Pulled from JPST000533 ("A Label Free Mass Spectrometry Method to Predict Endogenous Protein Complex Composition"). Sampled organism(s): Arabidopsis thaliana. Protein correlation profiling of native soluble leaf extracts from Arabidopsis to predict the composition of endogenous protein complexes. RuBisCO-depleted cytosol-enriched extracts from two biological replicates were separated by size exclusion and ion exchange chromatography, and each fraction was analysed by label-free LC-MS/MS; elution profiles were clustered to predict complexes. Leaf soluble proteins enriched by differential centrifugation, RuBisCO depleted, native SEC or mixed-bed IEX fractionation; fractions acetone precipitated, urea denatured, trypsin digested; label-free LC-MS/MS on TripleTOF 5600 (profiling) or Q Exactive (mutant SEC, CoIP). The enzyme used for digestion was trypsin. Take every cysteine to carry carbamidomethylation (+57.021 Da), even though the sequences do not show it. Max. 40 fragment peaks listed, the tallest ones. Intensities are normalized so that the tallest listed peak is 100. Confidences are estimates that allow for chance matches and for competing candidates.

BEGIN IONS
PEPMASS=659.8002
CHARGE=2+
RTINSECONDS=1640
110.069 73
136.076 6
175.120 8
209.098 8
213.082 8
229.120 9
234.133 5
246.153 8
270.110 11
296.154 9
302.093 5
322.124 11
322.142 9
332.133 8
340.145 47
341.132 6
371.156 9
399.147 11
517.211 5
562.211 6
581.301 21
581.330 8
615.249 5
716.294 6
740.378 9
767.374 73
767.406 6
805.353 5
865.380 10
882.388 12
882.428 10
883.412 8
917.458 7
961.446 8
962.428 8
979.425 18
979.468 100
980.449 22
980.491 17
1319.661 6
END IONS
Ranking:
1) MAHPDGEYATAR 99%
Backbone bonds with an ion: 6 of 11
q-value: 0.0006
Observed mass: 1317.586 Da
Identified fragments: {"110.069": "immonium H", "767.374": "y7", "340.145": "b3", "581.301": "y5", "882.388": "y8", "270.110": "int PDG", "865.380": "y8-NH3", "175.120": "y1", "246.153": "y2", "962.428": "y9-NH3", "961.446": "y9-H2O", "562.211": "int PDGEY", "136.076": "immonium Y"}